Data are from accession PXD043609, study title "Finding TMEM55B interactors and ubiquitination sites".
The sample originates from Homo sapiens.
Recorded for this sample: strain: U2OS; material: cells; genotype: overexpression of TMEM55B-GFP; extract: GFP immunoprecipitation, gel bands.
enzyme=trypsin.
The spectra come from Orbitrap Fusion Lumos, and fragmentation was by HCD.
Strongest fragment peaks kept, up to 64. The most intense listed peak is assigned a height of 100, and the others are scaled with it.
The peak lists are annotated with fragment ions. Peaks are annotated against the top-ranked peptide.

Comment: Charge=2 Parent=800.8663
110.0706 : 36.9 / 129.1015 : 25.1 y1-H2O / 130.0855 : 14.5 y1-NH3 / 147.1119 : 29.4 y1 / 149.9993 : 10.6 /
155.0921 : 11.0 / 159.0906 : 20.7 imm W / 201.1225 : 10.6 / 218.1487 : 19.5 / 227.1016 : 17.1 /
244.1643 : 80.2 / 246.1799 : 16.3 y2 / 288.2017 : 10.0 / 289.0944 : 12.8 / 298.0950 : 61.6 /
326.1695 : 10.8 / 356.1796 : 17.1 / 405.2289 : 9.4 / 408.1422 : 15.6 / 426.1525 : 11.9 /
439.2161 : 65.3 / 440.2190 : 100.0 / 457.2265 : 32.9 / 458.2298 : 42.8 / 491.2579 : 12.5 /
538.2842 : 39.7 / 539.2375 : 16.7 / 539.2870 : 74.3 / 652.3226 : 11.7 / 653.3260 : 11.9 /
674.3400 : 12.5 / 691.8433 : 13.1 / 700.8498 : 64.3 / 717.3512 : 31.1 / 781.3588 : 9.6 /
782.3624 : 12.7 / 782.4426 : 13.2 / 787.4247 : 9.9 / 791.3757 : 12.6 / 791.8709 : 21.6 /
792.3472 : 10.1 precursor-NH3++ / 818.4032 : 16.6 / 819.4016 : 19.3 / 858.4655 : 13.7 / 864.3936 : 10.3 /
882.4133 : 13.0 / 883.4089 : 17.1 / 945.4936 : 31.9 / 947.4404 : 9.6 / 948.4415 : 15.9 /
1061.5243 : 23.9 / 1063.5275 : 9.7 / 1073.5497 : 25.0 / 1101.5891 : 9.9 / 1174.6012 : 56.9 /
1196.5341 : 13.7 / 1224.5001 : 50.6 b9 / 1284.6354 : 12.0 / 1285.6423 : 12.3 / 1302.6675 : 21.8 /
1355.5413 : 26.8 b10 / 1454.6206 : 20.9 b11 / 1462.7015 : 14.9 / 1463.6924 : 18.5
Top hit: RWEYC[+57.0215]NSLDMVK
P(correct): 0.90
Other possibilities: nothing close
Modifications: carbamidomethylation on C5 | Formula: C69H105N19O21S2 | Monoisotopic mass: 1599.7174 Da | Mass error: +0.4 ppm | Cleavages seen: 3 of 11 | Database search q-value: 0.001 | Organism: Homo sapiens